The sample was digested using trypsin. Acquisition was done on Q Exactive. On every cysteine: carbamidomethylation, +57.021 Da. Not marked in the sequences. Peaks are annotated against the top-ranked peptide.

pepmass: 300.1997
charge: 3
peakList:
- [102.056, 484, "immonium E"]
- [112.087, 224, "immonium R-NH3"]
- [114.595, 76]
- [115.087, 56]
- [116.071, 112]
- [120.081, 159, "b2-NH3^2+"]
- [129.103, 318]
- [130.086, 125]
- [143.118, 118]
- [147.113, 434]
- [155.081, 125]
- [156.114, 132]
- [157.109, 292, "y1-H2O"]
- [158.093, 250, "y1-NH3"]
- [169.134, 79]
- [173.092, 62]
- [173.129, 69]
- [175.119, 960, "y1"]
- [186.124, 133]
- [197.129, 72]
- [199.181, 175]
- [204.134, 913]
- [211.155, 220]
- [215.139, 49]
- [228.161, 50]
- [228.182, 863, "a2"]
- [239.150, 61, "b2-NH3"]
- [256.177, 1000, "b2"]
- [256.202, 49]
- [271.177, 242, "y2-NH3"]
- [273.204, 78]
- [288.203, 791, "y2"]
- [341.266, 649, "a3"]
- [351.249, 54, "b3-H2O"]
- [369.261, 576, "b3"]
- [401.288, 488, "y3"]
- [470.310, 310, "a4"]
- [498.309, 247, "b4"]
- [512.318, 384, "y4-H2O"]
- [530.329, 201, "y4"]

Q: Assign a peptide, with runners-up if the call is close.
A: RVIELLR - 0.99